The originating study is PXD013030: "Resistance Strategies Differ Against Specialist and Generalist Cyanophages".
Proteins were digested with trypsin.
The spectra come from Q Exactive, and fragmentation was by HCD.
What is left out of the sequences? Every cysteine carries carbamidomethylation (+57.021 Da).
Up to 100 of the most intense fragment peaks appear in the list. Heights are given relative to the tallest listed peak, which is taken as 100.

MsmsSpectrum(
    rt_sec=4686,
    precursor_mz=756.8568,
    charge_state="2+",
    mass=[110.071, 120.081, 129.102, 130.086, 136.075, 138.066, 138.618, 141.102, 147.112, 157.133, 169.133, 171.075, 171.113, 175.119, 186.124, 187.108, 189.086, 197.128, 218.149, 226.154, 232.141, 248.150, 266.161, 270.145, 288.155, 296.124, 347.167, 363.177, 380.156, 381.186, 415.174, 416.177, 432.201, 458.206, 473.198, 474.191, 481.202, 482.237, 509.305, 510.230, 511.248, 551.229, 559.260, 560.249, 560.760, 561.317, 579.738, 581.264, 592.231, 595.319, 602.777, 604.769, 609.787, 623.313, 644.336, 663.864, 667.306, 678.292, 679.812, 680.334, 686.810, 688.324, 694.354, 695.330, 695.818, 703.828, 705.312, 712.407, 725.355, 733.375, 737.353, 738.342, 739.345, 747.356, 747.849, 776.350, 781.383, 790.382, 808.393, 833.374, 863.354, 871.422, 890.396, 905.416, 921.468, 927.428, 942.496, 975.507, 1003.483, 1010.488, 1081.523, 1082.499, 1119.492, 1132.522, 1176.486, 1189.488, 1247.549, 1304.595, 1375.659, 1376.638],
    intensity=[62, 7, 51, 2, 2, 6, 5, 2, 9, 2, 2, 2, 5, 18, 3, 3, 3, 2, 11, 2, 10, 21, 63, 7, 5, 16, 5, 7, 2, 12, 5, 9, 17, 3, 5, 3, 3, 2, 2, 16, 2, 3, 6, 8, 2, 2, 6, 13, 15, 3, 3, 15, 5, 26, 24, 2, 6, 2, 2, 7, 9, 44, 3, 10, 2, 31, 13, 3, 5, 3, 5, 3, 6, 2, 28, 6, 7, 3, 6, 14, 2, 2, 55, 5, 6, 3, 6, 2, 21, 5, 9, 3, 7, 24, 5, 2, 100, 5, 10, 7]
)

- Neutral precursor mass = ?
  M = (m/z − 1.00728) × 2 = 1511.699 Da.

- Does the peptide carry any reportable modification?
  Nope.

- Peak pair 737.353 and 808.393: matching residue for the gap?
  The observed gap, 71.040, agrees with the residue mass of alanine (A), 71.037.

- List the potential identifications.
  HKDELGGALCPCR
Chance of being right: 0.99
Competing matches: none found

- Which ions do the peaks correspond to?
  - y1, 175.119
- y3, 432.201
- y4, 592.231
- y5, 705.312
- y6, 776.350
- y7, 833.374
- y8, 890.396
- y9, 1003.483
- y10, 1132.522
- y11, 1247.549
- y12++, 688.324
- b2, 266.161
- b3, 381.186
- b4, 510.230
- b5, 623.313
- b6, 680.334
- b7, 737.353
- b8, 808.393
- y3-NH3, 415.174
- y12-NH3++, 679.812
- b2-H2O, 248.150
- b3-H2O, 363.177
- b8-H2O, 790.382
- b11-NH3++, 581.264
- a4, 482.237
- a5, 595.319
- parent-H2O++, 747.849
- int(LG), 171.113
- imm H, 110.071